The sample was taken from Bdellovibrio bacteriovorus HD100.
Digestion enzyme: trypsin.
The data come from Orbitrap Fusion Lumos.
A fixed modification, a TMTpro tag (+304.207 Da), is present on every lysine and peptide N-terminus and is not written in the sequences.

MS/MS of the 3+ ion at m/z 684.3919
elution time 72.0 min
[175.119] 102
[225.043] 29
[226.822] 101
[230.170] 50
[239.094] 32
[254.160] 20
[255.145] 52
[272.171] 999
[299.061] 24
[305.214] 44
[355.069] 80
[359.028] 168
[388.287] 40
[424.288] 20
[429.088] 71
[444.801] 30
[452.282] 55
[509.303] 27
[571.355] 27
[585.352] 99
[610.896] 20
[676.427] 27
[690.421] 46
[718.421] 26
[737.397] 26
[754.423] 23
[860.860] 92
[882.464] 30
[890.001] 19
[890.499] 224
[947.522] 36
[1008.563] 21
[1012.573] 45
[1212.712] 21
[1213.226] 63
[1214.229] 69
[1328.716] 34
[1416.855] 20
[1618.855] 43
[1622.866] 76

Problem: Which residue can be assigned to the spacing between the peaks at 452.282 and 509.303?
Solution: The gap amounts to 57.021; the matching residue is glycine (G) at residue mass 57.021.

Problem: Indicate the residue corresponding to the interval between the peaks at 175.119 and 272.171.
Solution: Spacing 97.052 -> proline (P), residue mass 97.053.

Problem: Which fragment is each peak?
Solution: 175.119: y1, 272.171: y2, 882.464: y8, 452.282: b1, 509.303: b2, 737.397: b4, 585.352: b5^2, 690.421: b7^2, 890.499: b11^2, 254.160: y2-H2O, 255.145: y2-NH3, 424.288: a1, 718.421: GPMK internal, 305.214: cleaved tag

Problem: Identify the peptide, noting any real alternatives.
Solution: FGPMKPIGLDDPR
Confidence: 0.99

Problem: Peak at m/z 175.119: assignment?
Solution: The ion y1 gives the peak at m/z 175.119; it corresponds to the last residue (R), charge 1+.

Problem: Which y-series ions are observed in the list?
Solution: y1, y2 and y8.

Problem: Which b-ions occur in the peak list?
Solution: b1, b2, b4, b5, b7 and b11.